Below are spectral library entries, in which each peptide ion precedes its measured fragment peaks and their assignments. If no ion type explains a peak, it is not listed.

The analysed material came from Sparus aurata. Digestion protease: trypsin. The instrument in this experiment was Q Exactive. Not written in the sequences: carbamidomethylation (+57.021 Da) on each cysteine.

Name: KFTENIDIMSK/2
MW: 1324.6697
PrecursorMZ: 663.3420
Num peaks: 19
101.1071 7 a1
102.0547 15 immonium E
104.0526 12 immonium M
120.0801 19 immonium F
129.1015 100 y1-H2O
130.0853 13 y1-NH3
147.1117 35 y1
216.1329 6 y2-H2O
234.1430 24 y2
276.1688 8 b2
365.1821 11 y3
478.2641 11 y4
593.2916 8 y5
654.8270 6 precursor-NH3^2
820.4110 7 y7
848.4075 13 b7
961.4875 6 b8
1050.5054 17 y9
1197.5758 11 y10
Confidence: secure